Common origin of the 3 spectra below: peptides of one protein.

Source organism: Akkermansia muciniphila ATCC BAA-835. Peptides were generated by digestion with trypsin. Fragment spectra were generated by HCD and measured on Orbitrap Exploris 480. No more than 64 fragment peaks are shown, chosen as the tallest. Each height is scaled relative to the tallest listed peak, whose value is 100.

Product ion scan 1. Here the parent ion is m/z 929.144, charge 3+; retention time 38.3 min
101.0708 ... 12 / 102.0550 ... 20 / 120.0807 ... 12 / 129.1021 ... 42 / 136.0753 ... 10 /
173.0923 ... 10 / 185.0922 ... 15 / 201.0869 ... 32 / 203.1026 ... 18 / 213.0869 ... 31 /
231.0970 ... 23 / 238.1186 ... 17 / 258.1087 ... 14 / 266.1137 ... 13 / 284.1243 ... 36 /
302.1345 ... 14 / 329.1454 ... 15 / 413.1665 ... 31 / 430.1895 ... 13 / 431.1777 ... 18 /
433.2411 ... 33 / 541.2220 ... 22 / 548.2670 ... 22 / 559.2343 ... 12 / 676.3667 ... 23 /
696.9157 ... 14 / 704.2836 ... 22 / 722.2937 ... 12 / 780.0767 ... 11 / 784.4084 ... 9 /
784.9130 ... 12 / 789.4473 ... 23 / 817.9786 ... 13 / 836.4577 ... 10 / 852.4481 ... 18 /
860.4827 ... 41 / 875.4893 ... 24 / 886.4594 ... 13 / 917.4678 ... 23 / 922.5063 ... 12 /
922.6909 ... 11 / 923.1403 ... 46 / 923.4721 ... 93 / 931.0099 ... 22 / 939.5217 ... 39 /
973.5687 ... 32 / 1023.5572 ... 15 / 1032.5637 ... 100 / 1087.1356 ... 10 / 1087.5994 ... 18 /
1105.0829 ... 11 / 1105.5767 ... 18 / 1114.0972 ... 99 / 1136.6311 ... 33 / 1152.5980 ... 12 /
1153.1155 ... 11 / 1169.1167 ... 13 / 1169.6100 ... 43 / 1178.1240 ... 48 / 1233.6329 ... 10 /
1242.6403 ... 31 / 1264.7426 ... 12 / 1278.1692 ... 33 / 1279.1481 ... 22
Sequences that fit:
1. ETAEQYWQDLEKKYLALKDGTQK [confident, 99%]
Peak labels: 433.2411 is y4, 548.2670 is y5, 676.3667 is y6, 789.4473 is y7, 860.4827 is y8, 973.5687 is y9, 1136.6311 is y10, 1264.7426 is y11, 696.9157 is y12++, 817.9786 is y14++, 875.4893 is y15++, 939.5217 is y16++, 1032.5637 is y17++, 1114.0972 is y18++, 1178.1240 is y19++, 1242.6403 is y20++, 1278.1692 is y21++, 852.4481 is y21+++, 231.0970 is b2, 302.1345 is b3, 431.1777 is b4, 559.2343 is b5, 722.2937 is b6, 129.1021 is y1-H2O, 931.0099 is y16-NH3++, 1023.5572 is y17-H2O++, 1105.0829 is y18-H2O++, 1105.5767 is y18-NH3++, 1169.1167 is y19-H2O++, 1169.6100 is y19-NH3++, 1233.6329 is y20-H2O++, 213.0869 is b2-H2O, 284.1243 is b3-H2O, 413.1665 is b4-H2O, 541.2220 is b5-H2O, 704.2836 is b6-H2O, 102.0550 is a1, 203.1026 is a2, 923.1403 is precursor-H2O+++, 923.4721 is precursor-NH3+++, 173.0923 is int TA, 201.0869 is int AE, 258.1087 is int EQ, 329.1454 is int AEQ, 101.0708 is imm Q, 136.0753 is imm Y

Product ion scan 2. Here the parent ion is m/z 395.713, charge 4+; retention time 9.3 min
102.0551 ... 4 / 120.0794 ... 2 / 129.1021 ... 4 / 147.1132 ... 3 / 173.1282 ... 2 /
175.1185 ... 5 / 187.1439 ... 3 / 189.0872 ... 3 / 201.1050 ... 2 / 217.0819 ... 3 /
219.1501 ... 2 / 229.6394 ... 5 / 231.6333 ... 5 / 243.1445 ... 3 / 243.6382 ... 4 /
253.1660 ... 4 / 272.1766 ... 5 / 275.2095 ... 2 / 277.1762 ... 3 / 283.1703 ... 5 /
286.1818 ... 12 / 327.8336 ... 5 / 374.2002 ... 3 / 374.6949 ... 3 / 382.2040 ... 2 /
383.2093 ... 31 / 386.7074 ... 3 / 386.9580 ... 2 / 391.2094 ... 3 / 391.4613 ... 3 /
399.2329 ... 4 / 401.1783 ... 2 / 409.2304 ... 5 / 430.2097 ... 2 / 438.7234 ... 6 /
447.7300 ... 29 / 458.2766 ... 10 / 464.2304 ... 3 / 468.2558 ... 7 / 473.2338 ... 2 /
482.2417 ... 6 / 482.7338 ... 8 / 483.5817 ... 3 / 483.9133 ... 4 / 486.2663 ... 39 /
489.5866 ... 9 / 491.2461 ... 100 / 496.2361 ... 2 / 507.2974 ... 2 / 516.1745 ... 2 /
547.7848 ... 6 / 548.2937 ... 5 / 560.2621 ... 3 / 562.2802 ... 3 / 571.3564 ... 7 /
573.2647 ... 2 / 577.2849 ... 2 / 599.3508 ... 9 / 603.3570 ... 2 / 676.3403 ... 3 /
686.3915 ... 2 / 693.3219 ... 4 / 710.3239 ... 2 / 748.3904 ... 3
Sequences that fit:
1. IRESLSEAERHPR [confident, 99%]
Peak labels: 175.1185 is y1, 409.2304 is y3, 283.1703 is y4++, 383.2093 is y6++, 447.7300 is y7++, 491.2461 is y8++, 327.8336 is y8+++, 547.7848 is y9++, 489.5866 is y12+++, 399.2329 is b3, 486.2663 is b4, 243.6382 is b4++, 599.3508 is b5, 391.2094 is b10+++, 748.3904 is y6-NH3, 374.2002 is y6-H2O++, 374.6949 is y6-NH3++, 438.7234 is y7-H2O++, 482.2417 is y8-H2O++, 482.7338 is y8-NH3++, 253.1660 is b2-NH3, 382.2040 is b3-NH3, 468.2558 is b4-H2O, 571.3564 is a5, 391.4613 is precursor-NH3++++, 189.0872 is int ES-CO, 217.0819 is int ES, 102.0551 is imm E

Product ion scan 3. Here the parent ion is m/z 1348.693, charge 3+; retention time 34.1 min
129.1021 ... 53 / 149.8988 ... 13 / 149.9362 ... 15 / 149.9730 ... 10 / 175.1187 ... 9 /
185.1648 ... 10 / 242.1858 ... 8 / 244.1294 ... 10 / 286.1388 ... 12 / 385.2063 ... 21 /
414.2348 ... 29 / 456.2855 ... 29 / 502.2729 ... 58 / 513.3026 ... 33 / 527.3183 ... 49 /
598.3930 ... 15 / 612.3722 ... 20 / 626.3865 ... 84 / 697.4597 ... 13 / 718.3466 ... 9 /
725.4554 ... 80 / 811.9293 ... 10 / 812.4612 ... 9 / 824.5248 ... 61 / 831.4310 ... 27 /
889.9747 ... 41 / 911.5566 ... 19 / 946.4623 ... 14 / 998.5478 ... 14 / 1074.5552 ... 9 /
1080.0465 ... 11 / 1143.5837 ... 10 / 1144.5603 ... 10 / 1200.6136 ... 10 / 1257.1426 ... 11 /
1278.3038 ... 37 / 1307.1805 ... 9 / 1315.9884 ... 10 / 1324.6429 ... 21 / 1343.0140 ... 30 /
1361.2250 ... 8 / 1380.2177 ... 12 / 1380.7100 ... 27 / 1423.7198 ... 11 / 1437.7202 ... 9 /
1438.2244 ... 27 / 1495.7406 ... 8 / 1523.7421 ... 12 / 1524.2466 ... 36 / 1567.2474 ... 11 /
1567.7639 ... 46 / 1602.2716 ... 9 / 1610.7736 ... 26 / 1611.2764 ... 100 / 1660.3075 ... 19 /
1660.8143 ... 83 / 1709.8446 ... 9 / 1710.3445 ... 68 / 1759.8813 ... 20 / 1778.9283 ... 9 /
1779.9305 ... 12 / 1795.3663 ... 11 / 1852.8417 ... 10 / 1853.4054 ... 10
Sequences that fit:
1. VLKDAVVVSSGDDFVNIQYTDGVAKVSYKDLTDAQQR [confident, 99%]
Peak labels: 175.1187 is y1, 502.2729 is y4, 718.3466 is y6, 831.4310 is y7, 946.4623 is y8, 1074.5552 is y9, 1324.6429 is y11, 1423.7198 is y12, 811.9293 is y14++, 1778.9283 is y16, 889.9747 is y16++, 1143.5837 is y20++, 1257.1426 is y22++, 1380.2177 is y24++, 1437.7202 is y25++, 1523.7421 is y27++, 1567.2474 is y28++, 1610.7736 is y29++, 1660.3075 is y30++, 1709.8446 is y31++, 456.2855 is b4, 527.3183 is b5, 626.3865 is b6, 725.4554 is b7, 824.5248 is b8, 911.5566 is b9, 1602.2716 is y29-NH3++, 185.1648 is a2, 598.3930 is a6, 697.4597 is a7, 1343.0140 is precursor-NH3+++, 242.1858 is int LK, 244.1294 is int KD, 286.1388 is int DAV, 385.2063 is int DAVV, 414.2348 is int KDAV, 1380.7100 is y24++ iso1, 1438.2244 is y25++ iso1, 1524.2466 is y27++ iso1, 1779.9305 is y16 iso1

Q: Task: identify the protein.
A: Uncharacterized protein (Amuc_1426, B2UKX5).

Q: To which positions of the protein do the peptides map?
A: VLKDAVVVSSGDDFVNIQYTDGVAKVSYKDLTDAQQR (29-65), IRESLSEAERHPR (106-118), ETAEQYWQDLEKKYLALKDGTQK (183-205).

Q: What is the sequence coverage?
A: 73 of 277 residues; coverage 26%.